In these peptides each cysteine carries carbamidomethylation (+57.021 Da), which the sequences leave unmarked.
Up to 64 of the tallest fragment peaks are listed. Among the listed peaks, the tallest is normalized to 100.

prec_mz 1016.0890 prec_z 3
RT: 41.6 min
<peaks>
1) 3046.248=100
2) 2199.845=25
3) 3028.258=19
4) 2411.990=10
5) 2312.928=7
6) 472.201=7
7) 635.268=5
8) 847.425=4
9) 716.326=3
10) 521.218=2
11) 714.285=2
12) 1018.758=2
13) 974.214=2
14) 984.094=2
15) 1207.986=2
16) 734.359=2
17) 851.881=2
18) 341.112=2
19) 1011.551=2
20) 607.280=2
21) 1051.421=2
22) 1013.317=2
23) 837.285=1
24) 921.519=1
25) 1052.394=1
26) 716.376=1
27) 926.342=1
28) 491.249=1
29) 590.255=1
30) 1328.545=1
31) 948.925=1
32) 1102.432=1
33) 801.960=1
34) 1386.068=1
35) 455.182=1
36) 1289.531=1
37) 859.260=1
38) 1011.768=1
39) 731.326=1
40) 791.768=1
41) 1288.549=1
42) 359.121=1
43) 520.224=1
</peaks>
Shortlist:
1) ENDLYVLPPLQEEEKHS(ph)S(ph)EEEDEK	good
PTMs: phosphorylation on S17 and phosphorylation on S18
Precursor error: +1.1 ppm
Explained intensity: 74%
Backbone bonds with an ion: 8 of 23
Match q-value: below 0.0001
Protein: DNA excision repair protein ERCC-5 (ERCC5, P28715)
Species: Homo sapiens
Measured neutral mass: 3045.245 Da
Residues the ladder does not order: E1-D3, P8-E20, E23-K24
Fragment matches: 3046.248 (parent); 2199.845 (y17); 2411.990 (y19); 2312.928 (y18); 472.201 (b4); 635.268 (b5); 847.425 (b7); 716.326 (b6-H2O); 341.112 (b3-H2O); 491.249 (internal-DLYV); 1328.545 (b21^2+); 1386.068 (b22^2+); 455.182 (b4-NH3); 359.121 (b3); 520.224 (y4)

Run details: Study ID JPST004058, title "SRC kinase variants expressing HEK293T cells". The sample was prepared from Homo sapiens. Sample details: strain: HEK293T; material: cell lysate; extract: TiO2 phosphopeptide enrichment. The protease here was trypsin.